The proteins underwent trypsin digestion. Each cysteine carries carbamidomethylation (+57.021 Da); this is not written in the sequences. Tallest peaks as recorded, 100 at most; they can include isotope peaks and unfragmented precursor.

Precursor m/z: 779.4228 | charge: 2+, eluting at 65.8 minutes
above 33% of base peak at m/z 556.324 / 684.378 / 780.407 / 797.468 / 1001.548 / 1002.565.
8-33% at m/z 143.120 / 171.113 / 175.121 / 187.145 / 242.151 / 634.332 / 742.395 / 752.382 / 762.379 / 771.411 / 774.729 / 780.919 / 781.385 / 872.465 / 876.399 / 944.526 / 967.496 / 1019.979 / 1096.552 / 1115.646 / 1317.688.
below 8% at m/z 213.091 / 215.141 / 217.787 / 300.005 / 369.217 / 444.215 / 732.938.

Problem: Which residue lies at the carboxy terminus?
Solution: Arginine, symbol R.

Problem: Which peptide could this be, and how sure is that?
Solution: GLASDLGFLQGPGAVR, very strong, 99%

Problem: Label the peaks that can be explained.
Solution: 143.120 a2, 171.113 b2, 175.121 y1, 242.151 b3, 444.215 b5, 556.324 y6, 684.378 y7, 742.395 y15-NH3^2, 797.468 y8, 944.526 y9, 1001.548 y10

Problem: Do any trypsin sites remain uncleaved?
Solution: Missed cleavages: none.

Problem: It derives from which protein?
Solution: Protein crumbs homolog 2 (CRB2, Q5IJ48), residues 988 to 1003.

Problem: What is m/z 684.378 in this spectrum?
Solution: At m/z 684.378: y7, corresponding to the last 7 residues (QGPGAVR), charge 1+.